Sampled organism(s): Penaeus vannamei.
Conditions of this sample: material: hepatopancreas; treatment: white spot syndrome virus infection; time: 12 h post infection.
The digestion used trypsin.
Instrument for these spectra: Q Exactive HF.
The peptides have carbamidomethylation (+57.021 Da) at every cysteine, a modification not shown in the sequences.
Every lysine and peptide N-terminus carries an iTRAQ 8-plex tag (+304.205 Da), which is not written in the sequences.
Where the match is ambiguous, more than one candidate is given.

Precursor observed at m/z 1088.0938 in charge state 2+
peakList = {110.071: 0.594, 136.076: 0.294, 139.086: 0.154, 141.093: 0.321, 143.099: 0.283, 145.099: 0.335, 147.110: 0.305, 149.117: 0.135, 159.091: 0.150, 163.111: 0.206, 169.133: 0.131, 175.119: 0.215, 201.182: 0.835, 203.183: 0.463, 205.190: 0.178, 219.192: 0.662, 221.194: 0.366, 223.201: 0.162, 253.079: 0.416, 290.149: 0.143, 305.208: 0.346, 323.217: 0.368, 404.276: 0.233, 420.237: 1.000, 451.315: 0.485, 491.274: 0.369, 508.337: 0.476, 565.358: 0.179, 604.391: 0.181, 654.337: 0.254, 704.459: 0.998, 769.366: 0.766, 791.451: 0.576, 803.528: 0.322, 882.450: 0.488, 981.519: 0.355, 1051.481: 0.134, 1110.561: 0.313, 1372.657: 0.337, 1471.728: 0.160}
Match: DAYDLVEFDVPVGK
Assignment confidence: very strong
PTMs: only the fixed ones
Calculated monoisotopic mass: 2174.1721 Da
Bond coverage: 11 of 13
From protein: Complex I-49kD (C7M84_003108, A0A3R7QGI7)
Taxon: Penaeus vannamei
Precursor neutral mass: 2174.173 Da
Specificity: one end was not made by the enzyme
Order not shown by the fragments: F8-D9, P11-V12
Peak identities: 451.32 (y1), 508.34 (y2), 704.46 (y4), 803.53 (y5), 420.24 (b1), 491.27 (b2), 654.34 (b3), 769.37 (b4), 882.45 (b5), 981.52 (b6), 1110.56 (b7), 1372.66 (b9), 1471.73 (b10), 136.08 (immonium Y)